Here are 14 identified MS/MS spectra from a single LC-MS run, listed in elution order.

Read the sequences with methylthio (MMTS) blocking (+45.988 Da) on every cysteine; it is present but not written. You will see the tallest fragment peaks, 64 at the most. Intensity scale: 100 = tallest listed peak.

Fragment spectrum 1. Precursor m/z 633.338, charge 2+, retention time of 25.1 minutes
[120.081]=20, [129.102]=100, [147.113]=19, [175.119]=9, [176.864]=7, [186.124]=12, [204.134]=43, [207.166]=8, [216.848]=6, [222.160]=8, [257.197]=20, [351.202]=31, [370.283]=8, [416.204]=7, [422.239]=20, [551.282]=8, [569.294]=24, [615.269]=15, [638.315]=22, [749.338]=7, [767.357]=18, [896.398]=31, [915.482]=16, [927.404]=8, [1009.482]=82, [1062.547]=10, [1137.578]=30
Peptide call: KKLEESEAFGK
Confidence: almost certain
Mods: none; Precursor neutral mass: 1264.661 Da; Order taken from the database: none
Assignments: 147.113 = y1 +K; 204.134 = y2 +G; 351.202 = y3 +F; 422.239 = y4 +A; 551.282 = y5 +E; 638.315 = y6 +S; 767.357 = y7 +E; 896.398 = y8 +E; 1009.482 = y9 +L; 1137.578 = y10 +K; 569.294 = y10^2; 257.197 = b2 +KK; 370.283 = b3 +L; 915.482 = b8; 1062.547 = b9 +F; 129.102 = y1-H2O; 186.124 = y2-H2O; 120.081 = immonium F

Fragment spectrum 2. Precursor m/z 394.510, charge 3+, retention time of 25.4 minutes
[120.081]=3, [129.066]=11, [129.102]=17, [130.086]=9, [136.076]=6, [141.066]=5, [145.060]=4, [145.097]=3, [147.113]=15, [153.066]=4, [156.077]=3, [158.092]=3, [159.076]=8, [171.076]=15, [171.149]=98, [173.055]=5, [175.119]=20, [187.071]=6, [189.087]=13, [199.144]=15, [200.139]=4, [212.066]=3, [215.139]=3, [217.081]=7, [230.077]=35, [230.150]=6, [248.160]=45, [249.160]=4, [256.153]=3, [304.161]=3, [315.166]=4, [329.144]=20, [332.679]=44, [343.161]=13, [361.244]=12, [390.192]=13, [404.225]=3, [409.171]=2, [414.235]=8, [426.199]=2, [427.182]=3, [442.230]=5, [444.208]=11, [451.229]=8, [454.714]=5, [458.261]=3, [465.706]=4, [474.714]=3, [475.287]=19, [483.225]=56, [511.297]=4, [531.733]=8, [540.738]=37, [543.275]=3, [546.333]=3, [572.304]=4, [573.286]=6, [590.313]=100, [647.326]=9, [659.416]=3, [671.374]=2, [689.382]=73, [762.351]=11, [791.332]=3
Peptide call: TDGEDGRFER
Confidence: almost certain
Mods: none; Source protein: Major facilitator superfamily (MFS) profile domain-containing protein (AXG93_4542s1250, A0A176W0K9); Species: Marchantia polymorpha; Precursor neutral mass: 1180.508 Da; Order taken from the database: G6-R7
Assignments: 175.119 = y1 +R; 304.161 = y2 +E; 451.229 = y3 +F; 332.679 = y5^2 +GR; 390.192 = y6^2 +D; 454.714 = y7^2 +E; 483.225 = y8^2 +G; 540.738 = y9^2 +D; 217.081 = b2 +TD; 158.092 = y1-NH3; 647.326 = y5-NH3; 762.351 = y6-NH3; 474.714 = y8-NH3^2; 531.733 = y9-H2O^2; 189.087 = a2; 120.081 = immonium F
Likely interfering peptide: VVDNITK [z=2] - 147.113 = y1; 199.144 = b2; 248.160 = y2; 361.244 = y3; 475.287 = y4; 590.313 = y5; 689.382 = y6

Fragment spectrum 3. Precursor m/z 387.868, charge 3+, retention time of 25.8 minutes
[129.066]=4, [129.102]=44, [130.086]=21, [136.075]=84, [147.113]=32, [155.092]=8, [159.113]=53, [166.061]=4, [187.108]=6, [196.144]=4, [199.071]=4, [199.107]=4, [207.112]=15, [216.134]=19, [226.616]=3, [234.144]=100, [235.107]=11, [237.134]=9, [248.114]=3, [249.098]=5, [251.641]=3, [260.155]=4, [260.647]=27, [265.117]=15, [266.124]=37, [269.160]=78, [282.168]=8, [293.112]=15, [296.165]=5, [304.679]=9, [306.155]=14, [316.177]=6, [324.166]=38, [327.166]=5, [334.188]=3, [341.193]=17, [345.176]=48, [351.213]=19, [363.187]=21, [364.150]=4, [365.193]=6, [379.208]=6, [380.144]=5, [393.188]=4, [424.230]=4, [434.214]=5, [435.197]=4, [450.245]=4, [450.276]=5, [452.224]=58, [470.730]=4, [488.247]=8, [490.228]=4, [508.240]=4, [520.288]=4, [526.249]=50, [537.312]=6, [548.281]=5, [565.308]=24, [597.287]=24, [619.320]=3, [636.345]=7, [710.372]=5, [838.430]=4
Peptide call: SVHQIAYESK
Confidence: almost certain
Mods: none; Source protein: LysM domain-containing protein (AXG93_4448s1050, A0A176VD03); Species: Marchantia polymorpha; Precursor neutral mass: 1160.582 Da; Order taken from the database: S1-V2
Assignments: 147.113 = y1 +K; 234.144 = y2 +S; 363.187 = y3 +E; 526.249 = y4 +Y; 597.287 = y5 +A; 710.372 = y6 +I; 838.430 = y7 +Q; 488.247 = y8^2 +H; 187.108 = b2 +SV; 324.166 = b3 +H; 452.224 = b4 +Q; 226.616 = b4^2; 565.308 = b5 +I; 636.345 = b6 +A; 508.240 = b9^2 +YES; 129.102 = y1-H2O; 130.086 = y1-NH3; 216.134 = y2-H2O; 345.176 = y3-H2O; 306.155 = b3-H2O; 434.214 = b4-H2O; 435.197 = b4-NH3; 548.281 = b5-NH3; 619.320 = b6-NH3; 159.113 = a2; 424.230 = a4; 537.312 = a5; 207.112 = internal AY-CO; 235.107 = internal AY; 237.134 = internal VH; 265.117 = internal YE-CO; 266.124 = internal HQ; 293.112 = internal YE; 364.150 = internal AYE; 365.193 = internal VHQ; 379.208 = internal HQI; 380.144 = internal YES; 450.245 = internal HQIA; 136.075 = immonium Y

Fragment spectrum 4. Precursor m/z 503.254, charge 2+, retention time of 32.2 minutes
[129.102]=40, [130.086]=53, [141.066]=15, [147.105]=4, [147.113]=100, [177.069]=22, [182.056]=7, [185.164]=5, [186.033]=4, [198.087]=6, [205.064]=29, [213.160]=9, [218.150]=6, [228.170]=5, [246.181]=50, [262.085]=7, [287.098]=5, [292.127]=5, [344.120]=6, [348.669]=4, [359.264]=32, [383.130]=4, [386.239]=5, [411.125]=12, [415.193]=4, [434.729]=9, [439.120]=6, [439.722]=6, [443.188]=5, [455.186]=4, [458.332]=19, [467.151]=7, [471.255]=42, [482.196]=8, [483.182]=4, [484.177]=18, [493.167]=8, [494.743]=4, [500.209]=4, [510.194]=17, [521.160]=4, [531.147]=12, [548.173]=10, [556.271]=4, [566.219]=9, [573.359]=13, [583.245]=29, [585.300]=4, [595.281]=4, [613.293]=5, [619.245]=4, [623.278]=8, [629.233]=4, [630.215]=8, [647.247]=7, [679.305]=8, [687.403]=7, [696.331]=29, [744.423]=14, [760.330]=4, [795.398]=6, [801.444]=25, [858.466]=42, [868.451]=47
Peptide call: M(ox)GGGNDVLVK
Confidence: almost certain
Mods: oxidation on M1; Precursor neutral mass: 1004.493 Da; Order taken from the database: none
Assignments: 147.113 = y1 +K; 246.181 = y2 +V; 359.264 = y3 +L; 458.332 = y4 +V; 573.359 = y5 +D; 687.403 = y6 +N; 744.423 = y7 +G; 801.444 = y8 +G; 858.466 = y9 +G; 205.064 = b2 +M(ox)G; 262.085 = b3 +G; 548.173 = b6 +GND; 647.247 = b7 +V; 760.330 = b8 +L; 129.102 = y1-H2O; 130.086 = y1-NH3; 228.170 = y2-H2O; 141.066 = b2-CH4SO; 198.087 = b3-CH4SO; 484.177 = b6-CH4SO; 531.147 = b6-NH3; 583.245 = b7-CH4SO; 629.233 = b7-H2O; 630.215 = b7-NH3; 696.331 = b8-CH4SO; 795.398 = b9-CH4SO; 177.069 = a2; 619.245 = a7; 471.255 = precursor-CH4SO^2; 494.743 = precursor-NH3^2; 185.164 = internal VL-CO; 213.160 = internal VL; 287.098 = internal GND; 344.120 = internal GGND

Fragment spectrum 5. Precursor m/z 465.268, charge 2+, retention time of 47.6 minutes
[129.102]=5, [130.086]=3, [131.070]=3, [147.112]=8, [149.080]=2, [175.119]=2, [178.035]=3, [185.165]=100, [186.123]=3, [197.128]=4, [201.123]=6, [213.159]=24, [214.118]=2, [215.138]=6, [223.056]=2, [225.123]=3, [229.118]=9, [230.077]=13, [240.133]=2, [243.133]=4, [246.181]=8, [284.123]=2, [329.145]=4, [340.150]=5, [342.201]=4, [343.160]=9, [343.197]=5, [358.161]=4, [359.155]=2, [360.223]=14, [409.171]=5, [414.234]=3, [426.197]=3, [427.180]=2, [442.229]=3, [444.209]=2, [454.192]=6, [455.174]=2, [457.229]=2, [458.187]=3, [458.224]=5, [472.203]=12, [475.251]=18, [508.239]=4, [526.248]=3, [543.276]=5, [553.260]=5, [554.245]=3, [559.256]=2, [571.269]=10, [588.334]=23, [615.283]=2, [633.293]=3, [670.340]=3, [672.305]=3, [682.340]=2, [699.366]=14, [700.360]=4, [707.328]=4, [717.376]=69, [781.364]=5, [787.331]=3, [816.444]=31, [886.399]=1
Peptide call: IVEIDNVK
Confidence: almost certain
Mods: none; Precursor neutral mass: 928.521 Da; Order taken from the database: none
Assignments: 147.112 = y1 +K; 246.181 = y2 +V; 360.223 = y3 +N; 475.251 = y4 +D; 588.334 = y5 +I; 717.376 = y6 +E; 816.444 = y7 +V; 213.159 = b2 +IV; 342.201 = b3 +E; 129.102 = y1-H2O; 130.086 = y1-NH3; 343.197 = y3-NH3; 458.224 = y4-NH3; 699.366 = y6-H2O; 185.165 = a2; 186.123 = internal NV-CO; 201.123 = internal VE-CO; 214.118 = internal NV; 215.138 = internal EI-CO; 225.123 = internal EI-H2O; 229.118 = internal VE; 230.077 = internal DN; 243.133 = internal EI; 329.145 = internal DNV; 340.150 = internal EID-H2O; 343.160 = internal IDN; 358.161 = internal EID; 442.229 = internal IDNV; 457.229 = internal VEID; 472.203 = internal EIDN

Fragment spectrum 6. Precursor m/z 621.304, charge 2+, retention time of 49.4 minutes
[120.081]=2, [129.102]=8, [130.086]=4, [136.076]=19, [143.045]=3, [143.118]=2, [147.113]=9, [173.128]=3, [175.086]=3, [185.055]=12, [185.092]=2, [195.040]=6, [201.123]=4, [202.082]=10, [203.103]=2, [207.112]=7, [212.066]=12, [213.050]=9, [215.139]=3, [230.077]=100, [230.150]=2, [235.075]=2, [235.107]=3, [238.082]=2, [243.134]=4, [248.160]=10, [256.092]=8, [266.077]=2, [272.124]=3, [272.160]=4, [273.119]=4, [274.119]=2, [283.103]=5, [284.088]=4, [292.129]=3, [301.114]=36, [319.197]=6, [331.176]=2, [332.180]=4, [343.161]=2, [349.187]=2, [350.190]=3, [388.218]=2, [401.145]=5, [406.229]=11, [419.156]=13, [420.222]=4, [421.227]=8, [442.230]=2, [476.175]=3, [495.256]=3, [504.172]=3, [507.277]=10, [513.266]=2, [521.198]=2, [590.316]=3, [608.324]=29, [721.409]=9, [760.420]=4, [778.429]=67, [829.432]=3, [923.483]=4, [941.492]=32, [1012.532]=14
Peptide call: DNAYGITTSATK
Confidence: almost certain
Mods: none; Source protein: Biotin carboxyl carrier protein of acetyl-CoA carboxylase (AXG93_3932s1090, A0A176VKB0); Species: Marchantia polymorpha; Precursor neutral mass: 1240.593 Da; Order taken from the database: D1-N2
Assignments: 147.113 = y1 +K; 248.160 = y2 +T; 319.197 = y3 +A; 406.229 = y4 +S; 507.277 = y5 +T; 608.324 = y6 +T; 721.409 = y7 +I; 778.429 = y8 +G; 941.492 = y9 +Y; 1012.532 = y10 +A; 230.077 = b2 +DN; 301.114 = b3 +A; 521.198 = b5 +YG; 129.102 = y1-H2O; 130.086 = y1-NH3; 230.150 = y2-H2O; 388.218 = y4-H2O; 590.316 = y6-H2O; 760.420 = y8-H2O; 923.483 = y9-H2O; 212.066 = b2-H2O; 213.050 = b2-NH3; 283.103 = b3-H2O; 284.088 = b3-NH3; 504.172 = b5-NH3; 202.082 = a2; 273.119 = a3; 185.092 = internal TT-H2O; 203.103 = internal TT; 207.112 = internal AY-CO; 215.139 = internal IT; 235.107 = internal AY; 272.160 = internal GIT; 292.129 = internal AYG; 136.076 = immonium Y

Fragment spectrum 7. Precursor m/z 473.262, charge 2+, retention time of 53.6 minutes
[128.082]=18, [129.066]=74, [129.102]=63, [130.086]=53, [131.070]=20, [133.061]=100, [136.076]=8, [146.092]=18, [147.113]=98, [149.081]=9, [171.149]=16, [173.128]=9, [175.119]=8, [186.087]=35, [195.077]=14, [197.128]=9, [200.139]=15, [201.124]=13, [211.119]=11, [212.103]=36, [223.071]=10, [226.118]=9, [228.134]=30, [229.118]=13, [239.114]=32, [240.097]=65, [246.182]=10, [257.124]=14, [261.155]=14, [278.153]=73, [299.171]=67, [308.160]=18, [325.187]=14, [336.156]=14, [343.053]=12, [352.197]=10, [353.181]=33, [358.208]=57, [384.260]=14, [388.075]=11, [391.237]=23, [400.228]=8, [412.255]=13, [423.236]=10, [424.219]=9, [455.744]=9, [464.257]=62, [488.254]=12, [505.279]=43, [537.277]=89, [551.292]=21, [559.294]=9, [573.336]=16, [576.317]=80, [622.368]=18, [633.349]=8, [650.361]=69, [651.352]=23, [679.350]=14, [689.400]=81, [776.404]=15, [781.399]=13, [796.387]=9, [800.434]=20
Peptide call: QQLANLMK
Confidence: almost certain
Mods: none; Source protein: arginine--tRNA ligase (AXG93_3459s1170, A0A176W4C6); Species: Marchantia polymorpha; Precursor neutral mass: 944.509 Da; Order taken from the database: none
Assignments: 147.113 = y1 +K; 278.153 = y2 +M; 391.237 = y3 +L; 505.279 = y4 +N; 576.317 = y5 +A; 689.400 = y6 +L; 257.124 = b2 +QQ; 129.102 = y1-H2O; 130.086 = y1-NH3; 488.254 = y4-NH3; 559.294 = y5-NH3; 800.434 = y7-NH3; 239.114 = b2-H2O; 240.097 = b2-NH3; 352.197 = b3-H2O; 353.181 = b3-NH3; 423.236 = b4-H2O; 424.219 = b4-NH3; 537.277 = b5-H2O; 650.361 = b6-H2O; 781.399 = b7-H2O; 464.257 = precursor-H2O^2; 186.087 = internal AN; 200.139 = internal NL-CO; 228.134 = internal NL; 299.171 = internal LAN; 412.255 = internal LANL

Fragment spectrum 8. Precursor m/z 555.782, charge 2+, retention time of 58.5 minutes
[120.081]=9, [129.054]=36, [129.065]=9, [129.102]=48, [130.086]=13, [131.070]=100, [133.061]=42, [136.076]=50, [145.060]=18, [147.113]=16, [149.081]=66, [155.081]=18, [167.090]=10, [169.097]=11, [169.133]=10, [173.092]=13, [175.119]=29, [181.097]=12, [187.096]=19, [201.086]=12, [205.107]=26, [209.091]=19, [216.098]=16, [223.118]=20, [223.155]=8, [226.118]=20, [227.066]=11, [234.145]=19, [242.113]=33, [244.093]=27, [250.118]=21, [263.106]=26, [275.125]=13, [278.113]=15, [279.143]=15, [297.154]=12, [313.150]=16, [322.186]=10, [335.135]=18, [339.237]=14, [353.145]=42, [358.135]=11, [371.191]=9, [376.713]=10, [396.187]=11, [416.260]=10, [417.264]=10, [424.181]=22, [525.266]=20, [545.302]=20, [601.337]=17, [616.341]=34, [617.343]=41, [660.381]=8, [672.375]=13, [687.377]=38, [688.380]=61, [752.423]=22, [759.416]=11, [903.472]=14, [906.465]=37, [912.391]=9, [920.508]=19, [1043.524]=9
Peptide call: (pyro)-QPSGAAAELQR
Confidence: almost certain
Mods: cyclisation to pyroglutamate on the N-terminus; Source protein: Zinc-ribbon domain-containing protein (Mp_1g20340, A0AAF6AS88); Species: Marchantia polymorpha; Precursor neutral mass: 1109.549 Da; Order taken from the database: Q1-P2, S3-G4, L9-Q10
Assignments: 175.119 = y1 +R; 416.260 = y3 +LQ; 545.302 = y4 +E; 616.341 = y5 +A; 687.377 = y6 +A; 209.091 = b2 +(pyro)-QP; 353.145 = b4 +SG; 424.181 = b5 +A; 278.113 = b3-H2O; 335.135 = b4-H2O; 181.097 = a2; 396.187 = a5

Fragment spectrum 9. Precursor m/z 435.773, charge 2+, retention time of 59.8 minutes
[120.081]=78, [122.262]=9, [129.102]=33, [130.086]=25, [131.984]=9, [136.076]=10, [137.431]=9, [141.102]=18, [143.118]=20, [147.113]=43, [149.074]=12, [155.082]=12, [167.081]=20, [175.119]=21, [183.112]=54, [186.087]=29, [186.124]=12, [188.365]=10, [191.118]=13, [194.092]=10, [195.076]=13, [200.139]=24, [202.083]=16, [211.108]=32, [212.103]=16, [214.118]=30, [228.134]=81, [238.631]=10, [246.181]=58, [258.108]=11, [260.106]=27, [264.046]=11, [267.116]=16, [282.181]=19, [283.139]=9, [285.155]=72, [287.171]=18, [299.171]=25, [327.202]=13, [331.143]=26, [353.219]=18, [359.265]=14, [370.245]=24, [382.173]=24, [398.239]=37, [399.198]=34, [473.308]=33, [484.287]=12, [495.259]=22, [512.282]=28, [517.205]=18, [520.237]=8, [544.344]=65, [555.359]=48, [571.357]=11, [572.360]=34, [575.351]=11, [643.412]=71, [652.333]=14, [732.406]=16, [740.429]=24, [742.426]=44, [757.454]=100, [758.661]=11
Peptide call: LNVANIVK
Confidence: almost certain
Mods: none; Precursor neutral mass: 869.531 Da; Order taken from the database: none
Assignments: 147.113 = y1 +K; 246.181 = y2 +V; 359.265 = y3 +I; 473.308 = y4 +N; 544.344 = y5 +A; 643.412 = y6 +V; 757.454 = y7 +N; 228.134 = b2 +LN; 327.202 = b3 +V; 398.239 = b4 +A; 512.282 = b5 +N; 129.102 = y1-H2O; 130.086 = y1-NH3; 740.429 = y7-NH3; 211.108 = b2-NH3; 495.259 = b5-NH3; 200.139 = a2; 370.245 = a4; 484.287 = a5; 285.155 = internal NVA; 299.171 = internal ANI; 399.198 = internal NVAN

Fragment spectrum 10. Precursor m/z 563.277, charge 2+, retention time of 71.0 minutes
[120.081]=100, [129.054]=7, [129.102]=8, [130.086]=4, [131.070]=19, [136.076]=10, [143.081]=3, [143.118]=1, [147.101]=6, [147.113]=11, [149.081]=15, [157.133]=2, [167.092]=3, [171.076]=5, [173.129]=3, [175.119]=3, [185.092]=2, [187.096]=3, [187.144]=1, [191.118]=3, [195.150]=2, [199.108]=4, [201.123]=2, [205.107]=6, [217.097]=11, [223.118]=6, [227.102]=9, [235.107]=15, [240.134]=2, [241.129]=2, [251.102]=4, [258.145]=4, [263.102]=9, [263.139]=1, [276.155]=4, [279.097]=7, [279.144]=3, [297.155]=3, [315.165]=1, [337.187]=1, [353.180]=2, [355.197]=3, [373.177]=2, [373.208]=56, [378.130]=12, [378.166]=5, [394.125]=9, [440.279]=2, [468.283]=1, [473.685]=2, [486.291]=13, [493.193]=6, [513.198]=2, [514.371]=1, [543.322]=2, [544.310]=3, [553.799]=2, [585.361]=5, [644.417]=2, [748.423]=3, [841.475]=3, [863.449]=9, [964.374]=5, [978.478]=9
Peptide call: FDDYVLPEK
Confidence: almost certain
Mods: none; Precursor neutral mass: 1124.539 Da; Order taken from the database: none
Assignments: 147.113 = y1 +K; 276.155 = y2 +E; 373.208 = y3 +P; 486.291 = y4 +L; 585.361 = y5 +V; 748.423 = y6 +Y; 863.449 = y7 +D; 978.478 = y8 +D; 263.102 = b2 +FD; 378.130 = b3 +D; 129.102 = y1-H2O; 130.086 = y1-NH3; 258.145 = y2-H2O; 355.197 = y3-H2O; 468.283 = y4-H2O; 235.107 = a2; 199.108 = internal PE-CO; 227.102 = internal PE; 251.102 = internal DY-CO; 263.139 = internal YV; 279.097 = internal DY; 378.166 = internal DYV; 394.125 = internal DDY; 493.193 = internal DDYV; 120.081 = immonium F; 136.076 = immonium Y

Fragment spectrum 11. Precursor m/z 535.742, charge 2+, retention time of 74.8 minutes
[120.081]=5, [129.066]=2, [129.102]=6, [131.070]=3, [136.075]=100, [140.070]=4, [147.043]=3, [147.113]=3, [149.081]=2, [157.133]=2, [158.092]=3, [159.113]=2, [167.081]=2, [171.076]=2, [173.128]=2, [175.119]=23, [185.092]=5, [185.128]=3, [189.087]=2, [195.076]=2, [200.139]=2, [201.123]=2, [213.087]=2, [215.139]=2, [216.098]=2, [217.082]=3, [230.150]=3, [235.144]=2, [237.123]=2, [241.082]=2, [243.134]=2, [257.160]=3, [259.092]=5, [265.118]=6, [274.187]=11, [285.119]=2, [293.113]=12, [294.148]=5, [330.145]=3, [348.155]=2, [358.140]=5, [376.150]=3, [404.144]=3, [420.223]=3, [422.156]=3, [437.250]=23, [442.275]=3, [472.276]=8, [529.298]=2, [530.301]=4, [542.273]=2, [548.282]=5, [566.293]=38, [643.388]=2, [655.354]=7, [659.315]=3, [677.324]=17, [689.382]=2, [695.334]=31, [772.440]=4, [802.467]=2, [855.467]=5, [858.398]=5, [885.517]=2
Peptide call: (pyro)-QTYEEYVR
Confidence: almost certain
Mods: cyclisation to pyroglutamate on the N-terminus; Precursor neutral mass: 1069.469 Da; Order taken from the database: Q1-T2
Assignments: 175.119 = y1 +R; 274.187 = y2 +V; 437.250 = y3 +Y; 566.293 = y4 +E; 695.334 = y5 +E; 858.398 = y6 +Y; 213.087 = b2 +(pyro)-QT; 376.150 = b3 +Y; 158.092 = y1-NH3; 257.160 = y2-NH3; 420.223 = y3-NH3; 548.282 = y4-H2O; 677.324 = y5-H2O; 195.076 = b2-H2O; 358.140 = b3-H2O; 185.092 = a2; 348.155 = a3; 237.123 = internal TY-CO; 241.082 = internal EE-H2O; 259.092 = internal EE; 265.118 = internal TY; 293.113 = internal YE; 404.144 = internal YEE-H2O; 422.156 = internal YEE; 136.075 = immonium Y

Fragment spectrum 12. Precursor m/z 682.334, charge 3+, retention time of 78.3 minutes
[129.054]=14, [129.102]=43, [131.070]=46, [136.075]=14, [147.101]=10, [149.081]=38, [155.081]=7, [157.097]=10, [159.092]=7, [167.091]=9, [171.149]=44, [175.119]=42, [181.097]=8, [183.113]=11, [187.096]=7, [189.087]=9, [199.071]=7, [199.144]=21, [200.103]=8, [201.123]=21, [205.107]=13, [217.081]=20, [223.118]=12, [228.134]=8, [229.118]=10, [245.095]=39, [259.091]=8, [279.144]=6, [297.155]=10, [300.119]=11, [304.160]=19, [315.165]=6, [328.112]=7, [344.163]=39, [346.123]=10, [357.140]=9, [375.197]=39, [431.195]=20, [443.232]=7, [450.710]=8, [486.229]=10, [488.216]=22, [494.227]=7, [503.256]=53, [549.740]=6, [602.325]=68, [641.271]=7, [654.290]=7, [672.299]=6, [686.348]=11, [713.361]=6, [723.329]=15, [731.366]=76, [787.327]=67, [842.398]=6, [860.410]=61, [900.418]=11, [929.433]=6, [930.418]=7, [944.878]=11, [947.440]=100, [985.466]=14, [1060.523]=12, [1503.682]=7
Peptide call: VVPM(ox)VSGPSDLSEEVQAER
Confidence: almost certain
Mods: oxidation on M4; Source protein: non-specific serine/threonine protein kinase (AXG93_2587s1380, A0A176WSA1); Species: Marchantia polymorpha; Precursor neutral mass: 2043.980 Da; Order taken from the database: P3-M4, S6-G7, P8-D10
Assignments: 175.119 = y1 +R; 304.160 = y2 +E; 375.197 = y3 +A; 503.256 = y4 +Q; 602.325 = y5 +V; 731.366 = y6 +E; 860.410 = y7 +E; 947.440 = y8 +S; 1060.523 = y9 +L; 1503.682 = y14; 199.144 = b2 +VV; 443.232 = b4 +PM(ox); 686.348 = b7 +VSG; 985.466 = b10 +PSD; 486.229 = y4-NH3; 713.361 = y6-H2O; 842.398 = y7-H2O; 929.433 = y8-H2O; 930.418 = y8-NH3; 171.149 = a2; 155.081 = internal GP; 183.113 = internal LS-H2O; 189.087 = internal SE-CO; 199.071 = internal SE-H2O; 200.103 = internal QA; 201.123 = internal LS; 217.081 = internal SE; 228.134 = internal VQ; 229.118 = internal DL; 245.095 = internal PM(ox); 259.091 = internal EE; 300.119 = internal PSD; 328.112 = internal SEE-H2O; 344.163 = internal VPM(ox); 346.123 = internal SEE; 357.140 = internal GPSD; 431.195 = internal PM(ox)VS; 488.216 = internal PM(ox)VSG

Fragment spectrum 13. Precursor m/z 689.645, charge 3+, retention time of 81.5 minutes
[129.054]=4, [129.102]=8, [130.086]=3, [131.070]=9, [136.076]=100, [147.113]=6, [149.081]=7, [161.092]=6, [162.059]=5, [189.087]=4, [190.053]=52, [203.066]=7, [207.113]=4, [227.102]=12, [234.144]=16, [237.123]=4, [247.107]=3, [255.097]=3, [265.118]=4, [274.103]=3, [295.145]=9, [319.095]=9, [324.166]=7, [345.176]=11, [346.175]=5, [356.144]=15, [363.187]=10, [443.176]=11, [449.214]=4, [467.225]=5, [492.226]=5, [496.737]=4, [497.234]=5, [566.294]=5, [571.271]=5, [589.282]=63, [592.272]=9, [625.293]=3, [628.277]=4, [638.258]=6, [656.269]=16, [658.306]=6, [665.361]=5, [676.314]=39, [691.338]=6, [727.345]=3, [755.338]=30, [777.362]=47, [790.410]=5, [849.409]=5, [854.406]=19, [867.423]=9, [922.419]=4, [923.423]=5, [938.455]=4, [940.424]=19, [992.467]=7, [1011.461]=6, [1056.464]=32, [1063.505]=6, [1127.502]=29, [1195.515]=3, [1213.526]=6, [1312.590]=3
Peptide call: (ac)-M(ox)ELSHVVSDAYTSPEESK
Confidence: almost certain
Mods: acetylation on the N-terminus and oxidation on M1; Precursor neutral mass: 2065.913 Da; Order taken from the database: L3-H5, S8-D9
Assignments: 147.113 = y1 +K; 234.144 = y2 +S; 363.187 = y3 +E; 492.226 = y4 +E; 589.282 = y5 +P; 295.145 = y5^2; 676.314 = y6 +S; 777.362 = y7 +T; 940.424 = y8 +Y; 1011.461 = y9 +A; 1213.526 = y11 +SD; 1312.590 = y12 +V; 190.053 = b1 +(ac)-M(ox); 319.095 = b2 +E; 656.269 = b5 +LSH; 755.338 = b6 +V; 854.406 = b7 +V; 1056.464 = b9 +SD; 1127.502 = b10 +A; 129.102 = y1-H2O; 130.086 = y1-NH3; 345.176 = y3-H2O; 571.271 = y5-H2O; 658.306 = y6-H2O; 922.419 = y8-H2O; 497.234 = y9-H2O^2; 1195.515 = y11-H2O; 255.097 = b2-CH4SO; 592.272 = b5-CH4SO; 638.258 = b5-H2O; 691.338 = b6-CH4SO; 790.410 = b7-CH4SO; 923.423 = b8-H2O; 992.467 = b9-CH4SO; 1063.505 = b10-CH4SO; 162.059 = a1; 628.277 = a5; 727.345 = a6; 161.092 = internal TS-CO; 189.087 = internal TS; 203.066 = internal SD; 227.102 = internal PE; 237.123 = internal YT-CO; 247.107 = internal YT-H2O; 265.118 = internal YT; 274.103 = internal SDA; 324.166 = internal SHV; 356.144 = internal PEE; 443.176 = internal SPEE; 467.225 = internal ELSH; 136.076 = immonium Y

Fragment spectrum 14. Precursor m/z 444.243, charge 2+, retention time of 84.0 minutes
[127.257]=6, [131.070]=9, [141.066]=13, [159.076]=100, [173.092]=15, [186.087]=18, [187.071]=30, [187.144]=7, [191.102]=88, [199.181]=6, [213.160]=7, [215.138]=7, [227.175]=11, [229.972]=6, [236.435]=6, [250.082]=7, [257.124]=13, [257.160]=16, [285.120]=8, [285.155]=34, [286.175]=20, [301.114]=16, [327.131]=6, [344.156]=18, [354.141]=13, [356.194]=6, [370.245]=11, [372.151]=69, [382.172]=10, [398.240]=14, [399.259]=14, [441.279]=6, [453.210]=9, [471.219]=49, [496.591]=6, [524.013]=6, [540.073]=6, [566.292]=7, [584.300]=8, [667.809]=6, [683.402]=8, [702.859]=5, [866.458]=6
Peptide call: DAGGAVILTA
Confidence: almost certain
Mods: none; Precursor neutral mass: 886.471 Da; Order taken from the database: D1-A2, T9-A10
Assignments: 191.102 = y2 +TA; 187.071 = b2 +DA; 301.114 = b4 +GG; 372.151 = b5 +A; 471.219 = b6 +V; 584.300 = b7 +I; 173.092 = y2-H2O; 286.175 = y3-H2O; 399.259 = y4-H2O; 683.402 = y8-H2O; 354.141 = b5-H2O; 453.210 = b6-H2O; 566.292 = b7-H2O; 159.076 = a2; 344.156 = a5; 186.087 = internal AGG; 187.144 = internal LT-CO; 199.181 = internal IL-CO; 213.160 = internal VI; 215.138 = internal LT; 227.175 = internal IL; 257.124 = internal AGGA; 285.155 = internal GGAV

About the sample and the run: Sample source (organism): Marchantia polymorpha. The enzyme used for digestion was trypsin. Run on Orbitrap Exploris 480, fragmented with HCD.